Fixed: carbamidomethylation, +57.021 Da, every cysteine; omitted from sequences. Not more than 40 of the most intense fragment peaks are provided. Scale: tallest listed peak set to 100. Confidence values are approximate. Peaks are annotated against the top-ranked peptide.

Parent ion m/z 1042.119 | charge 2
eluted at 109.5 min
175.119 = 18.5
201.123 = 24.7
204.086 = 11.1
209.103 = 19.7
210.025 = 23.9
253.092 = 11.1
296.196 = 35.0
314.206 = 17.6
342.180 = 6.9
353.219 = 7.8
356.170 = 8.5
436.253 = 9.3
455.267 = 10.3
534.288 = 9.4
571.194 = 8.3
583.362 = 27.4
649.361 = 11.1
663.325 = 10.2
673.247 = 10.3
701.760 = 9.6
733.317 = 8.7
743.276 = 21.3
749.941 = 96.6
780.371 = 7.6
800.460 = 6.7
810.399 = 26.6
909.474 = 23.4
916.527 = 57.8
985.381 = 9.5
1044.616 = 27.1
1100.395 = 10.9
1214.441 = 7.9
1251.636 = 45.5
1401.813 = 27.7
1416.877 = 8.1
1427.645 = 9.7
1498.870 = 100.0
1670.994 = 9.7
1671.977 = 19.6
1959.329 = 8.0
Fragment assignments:
- y1 +R, 175.119
- y5, 649.361
- y8 +PGL, 916.527
- y9 +K, 1044.616
- y12 +PFI, 1401.813
- y13 +P, 1498.870
- y13²⁺, 749.941
- y14²⁺ +T, 800.460
- b2 +LS, 201.123
- b3 +L, 314.206
- b3-H2O, 296.196
- b14-H2O, 1416.877
- PPF internal, 342.180
- PPFI internal, 455.267
- PPFIK internal, 583.362
Leading candidate: LSLVATPPFIKPGLPYTIR (confidence 0.99)
Molecular formula: C101H163N23O24
Matched intensity: 58%
Bond coverage: 9 of 18
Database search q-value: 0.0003
Protein: Complement C5 isoform X1 (c5, A0A1S3PRG9)

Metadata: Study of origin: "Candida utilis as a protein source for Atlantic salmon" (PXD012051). The sample was prepared from Salmo salar. Sample conditions: material: blood plasma. Protease for the digest: trypsin. Data acquired on Q Exactive.